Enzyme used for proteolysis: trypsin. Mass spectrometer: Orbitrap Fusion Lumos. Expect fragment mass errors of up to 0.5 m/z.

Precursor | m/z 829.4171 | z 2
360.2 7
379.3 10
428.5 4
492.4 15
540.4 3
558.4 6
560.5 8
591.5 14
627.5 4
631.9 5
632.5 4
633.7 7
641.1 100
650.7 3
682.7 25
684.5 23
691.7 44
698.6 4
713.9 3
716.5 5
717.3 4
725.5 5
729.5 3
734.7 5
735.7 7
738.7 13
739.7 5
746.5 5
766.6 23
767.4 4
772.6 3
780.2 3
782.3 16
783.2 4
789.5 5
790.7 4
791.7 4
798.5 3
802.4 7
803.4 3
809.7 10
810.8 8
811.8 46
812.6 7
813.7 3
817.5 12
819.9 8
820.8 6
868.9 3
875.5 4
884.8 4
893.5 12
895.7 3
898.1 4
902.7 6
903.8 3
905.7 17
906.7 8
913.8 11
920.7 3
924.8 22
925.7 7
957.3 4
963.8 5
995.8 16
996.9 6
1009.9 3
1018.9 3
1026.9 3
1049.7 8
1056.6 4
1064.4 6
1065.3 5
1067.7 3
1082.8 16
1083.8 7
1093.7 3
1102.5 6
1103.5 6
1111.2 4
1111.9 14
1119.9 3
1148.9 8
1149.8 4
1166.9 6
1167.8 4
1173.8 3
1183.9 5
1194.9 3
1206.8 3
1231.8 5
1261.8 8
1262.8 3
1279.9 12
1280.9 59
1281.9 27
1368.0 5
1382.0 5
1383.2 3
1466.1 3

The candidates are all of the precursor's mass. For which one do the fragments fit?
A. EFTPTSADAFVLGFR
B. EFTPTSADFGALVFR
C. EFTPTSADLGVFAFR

Candidate A. How many b and y ions does each candidate match? 18 for A, 11 for B and 11 for C.

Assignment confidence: near certain, 99%
Annotated peaks: 641.1 (y12 2+), 1280.9 (y12), 691.7 (y13 2+), 1281.9 (y12 M+1), 682.7 (y13-H2O 2+), 924.8 (y8), 995.8 (y9), 1082.8 (y10), 492.4 (y4), 591.5 (y5), 738.7 (y6), 1279.9 (b12), 379.3 (y3), 809.7 (y7), 1148.9 (b11-H2O), 1049.7 (b10-H2O), 1261.8 (b12-H2O), 1083.8 (y10 M+1), 925.7 (y8 M+1), 902.7 (b9-H2O), 558.4 (b5-H2O), 996.9 (y9 M+1), 716.5 (b7-H2O), 1183.9 (y11), 739.7 (y6 M+1), 1382.0 (y13), 734.7 (b7), 791.7 (y7-H2O), 1149.8 (b11-H2O M+1), 903.8 (b9-H2O M+1), 1383.2 (y13 M+1), 920.7 (b9), 1067.7 (b10)